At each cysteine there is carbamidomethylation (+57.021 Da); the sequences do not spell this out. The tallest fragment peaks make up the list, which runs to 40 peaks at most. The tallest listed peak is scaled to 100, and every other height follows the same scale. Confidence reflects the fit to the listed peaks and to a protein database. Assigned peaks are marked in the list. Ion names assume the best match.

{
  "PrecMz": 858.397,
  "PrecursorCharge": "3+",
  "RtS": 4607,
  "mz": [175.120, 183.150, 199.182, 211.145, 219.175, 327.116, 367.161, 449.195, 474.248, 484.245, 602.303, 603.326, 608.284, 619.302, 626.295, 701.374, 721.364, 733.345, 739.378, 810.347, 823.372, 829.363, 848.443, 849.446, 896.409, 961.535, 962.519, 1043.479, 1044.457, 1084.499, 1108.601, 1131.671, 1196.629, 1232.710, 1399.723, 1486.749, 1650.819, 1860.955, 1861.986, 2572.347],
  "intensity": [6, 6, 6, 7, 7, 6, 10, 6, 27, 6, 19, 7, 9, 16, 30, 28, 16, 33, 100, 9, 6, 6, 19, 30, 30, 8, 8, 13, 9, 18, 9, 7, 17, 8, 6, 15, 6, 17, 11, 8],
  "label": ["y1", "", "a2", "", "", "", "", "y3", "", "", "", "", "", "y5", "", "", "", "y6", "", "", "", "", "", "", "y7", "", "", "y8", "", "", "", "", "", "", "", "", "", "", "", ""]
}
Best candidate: ILGMDPLSTPFDNEFYNGLCNR
Confidence: 90%
Modifications: only the fixed ones
Elemental formula: C113H169N29O36S2
Monoisotopic mass: 2572.1726 Da
Intensity explained: 18%
Bond coverage: 6 of 21
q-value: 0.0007
Protein's organism: Homo sapiens
Order not shown by the fragments: I1-E14, G18-L19, C20-N21

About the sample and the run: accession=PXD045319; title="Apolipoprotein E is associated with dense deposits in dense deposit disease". Taxonomy: Homo sapiens. Digested with trypsin.